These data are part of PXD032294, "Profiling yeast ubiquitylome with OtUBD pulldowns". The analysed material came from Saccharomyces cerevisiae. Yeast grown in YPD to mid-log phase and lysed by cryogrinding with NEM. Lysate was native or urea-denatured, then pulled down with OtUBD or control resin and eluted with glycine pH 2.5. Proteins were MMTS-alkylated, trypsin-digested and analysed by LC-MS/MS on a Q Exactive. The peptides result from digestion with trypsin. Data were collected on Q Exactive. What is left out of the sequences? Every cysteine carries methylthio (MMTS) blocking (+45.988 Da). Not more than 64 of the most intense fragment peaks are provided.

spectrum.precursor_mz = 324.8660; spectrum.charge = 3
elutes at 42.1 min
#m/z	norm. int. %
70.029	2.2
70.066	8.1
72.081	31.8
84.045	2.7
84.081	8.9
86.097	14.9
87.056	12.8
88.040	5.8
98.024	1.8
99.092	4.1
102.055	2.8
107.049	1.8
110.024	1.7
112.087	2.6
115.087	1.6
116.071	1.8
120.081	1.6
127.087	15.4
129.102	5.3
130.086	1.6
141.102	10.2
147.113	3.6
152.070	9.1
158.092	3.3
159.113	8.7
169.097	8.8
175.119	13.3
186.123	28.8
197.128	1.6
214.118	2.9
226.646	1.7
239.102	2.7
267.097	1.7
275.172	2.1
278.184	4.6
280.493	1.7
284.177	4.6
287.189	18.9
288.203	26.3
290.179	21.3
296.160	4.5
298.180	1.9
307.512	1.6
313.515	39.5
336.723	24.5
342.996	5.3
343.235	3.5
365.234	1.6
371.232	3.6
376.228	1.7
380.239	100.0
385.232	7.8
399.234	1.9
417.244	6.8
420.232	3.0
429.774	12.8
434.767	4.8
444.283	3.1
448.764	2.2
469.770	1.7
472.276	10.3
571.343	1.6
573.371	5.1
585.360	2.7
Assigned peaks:
- y1+, 175.119
- y2+, 288.203
- y3+, 417.244
- y4+, 573.371
- y4++, 287.189
- y5++, 336.723
- y6++, 380.239
- y7++, 429.774
- b2+, 214.118
- y1-NH3+, 158.092
- y3-H2O+, 399.234
- y4-H2O++, 278.184
- y6-H2O++, 371.232
- a1+, 87.056
- a2+, 186.123
- int. SVK(me2), 343.235
- int. SVK(me2)E, 472.276
- immonium V, 72.081
- immonium E-H2O, 84.045
- immonium L/I, 86.097
- immonium E, 102.055
- immonium R-NH3, 112.087
Assignment: NVSVK(me2)EIR, highly likely
Modified residues: dimethylation on K5
Calculated monoisotopic mass: 971.5764 Da
Protein match: Elongation factor 1-alpha (TEF1, P02994)
Position in protein: 312-319
Protein's organism: Saccharomyces cerevisiae
Residues whose order the peaks leave open: none